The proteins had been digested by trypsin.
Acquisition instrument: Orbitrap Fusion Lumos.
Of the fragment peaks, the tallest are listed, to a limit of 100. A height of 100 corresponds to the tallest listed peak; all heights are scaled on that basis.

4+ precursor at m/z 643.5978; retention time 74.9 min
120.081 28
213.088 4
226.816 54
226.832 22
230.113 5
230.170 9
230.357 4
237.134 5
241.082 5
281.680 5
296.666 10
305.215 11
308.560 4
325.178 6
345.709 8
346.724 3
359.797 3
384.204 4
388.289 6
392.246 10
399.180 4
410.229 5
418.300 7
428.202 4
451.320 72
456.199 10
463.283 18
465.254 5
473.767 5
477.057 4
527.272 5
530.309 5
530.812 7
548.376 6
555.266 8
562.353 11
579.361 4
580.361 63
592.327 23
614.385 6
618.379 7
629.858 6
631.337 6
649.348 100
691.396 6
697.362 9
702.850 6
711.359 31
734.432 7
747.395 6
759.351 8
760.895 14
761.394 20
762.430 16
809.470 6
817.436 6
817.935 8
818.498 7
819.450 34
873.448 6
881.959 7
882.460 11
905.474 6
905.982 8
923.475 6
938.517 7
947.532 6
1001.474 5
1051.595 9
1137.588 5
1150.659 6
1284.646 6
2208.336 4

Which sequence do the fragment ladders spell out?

Converting the precursor at m/z 643.5978 (4+) to neutral mass gives 2570.362 Da.

Beginning at water plus a proton (19.018), read the y ions from the C-terminus:
y1 451.320: +432.302 = K(+304.21)
y2 580.361: +129.041 = E
y4 809.470: +229.109 = possibly Q + T
y5 938.517: +129.047 = E
y6 1051.595: +113.078 = L/I
y7 1150.659: +99.064 = V
Gap from the last y ion to MH+: 1420.71 = an unresolved gap

From the N-terminus, the b series, with one proton (1.007) as its origin:
b1 392.246: +391.239 = S with the terminal +304.21
b2 463.283: +71.037 = A
b3 592.327: +129.044 = E
b4 649.348: +57.021 = G
b5 762.430: +113.082 = L/I
b6 819.450: +57.020 = G
b? 1137.588: +318.138 = an unresolved gap
b? 1284.646: +147.058 = F

Across the two ladders, b 1284.646 to the complement of y 1150.659: 137.07 = H

These steps get as far as [TMTpro]-SAEGLG[318.138 Da]FHVLE[229.109 Da]EK[TMTpro], leaving the gaps open. L is written for L/I.

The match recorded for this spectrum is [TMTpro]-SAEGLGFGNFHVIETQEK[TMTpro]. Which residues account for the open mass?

Gap 318.138 -> FGN (318.133)
Gap 229.109 -> TQ (229.106)
Peptide mass: 2570.363 Da (calculated).

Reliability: 99%
Peak annotations: {"451.32": "y1", "580.36": "y2", "809.47": "y4", "938.52": "y5", "1051.60": "y6", "1150.66": "y7", "905.47": "y13 2+", "392.25": "b1", "463.28": "b2", "592.33": "b3", "649.35": "b4", "762.43": "b5", "819.45": "b6", "1137.59": "b9", "1284.65": "b10", "711.36": "b11 2+", "760.90": "b12 2+", "817.44": "b13 2+", "881.96": "b14 2+", "562.35": "y2-H2O", "281.68": "y2-H2O 2+", "691.40": "y3-NH3", "345.71": "y3-H2O 2+", "631.34": "b4-H2O", "702.85": "b11-NH3 2+", "873.45": "b14-NH3 2+", "923.48": "b15-H2O 2+", "734.43": "a5", "230.11": "TQ internal", "237.13": "HV internal", "384.20": "FHV internal", "399.18": "NFH internal", "456.20": "GNFH internal", "120.08": "F immonium", "305.22": "cleaved tag", "761.39": "b12 2+ 13C", "817.94": "b13 2+ 13C", "882.46": "b14 2+ 13C", "905.98": "y13 2+ 13C"}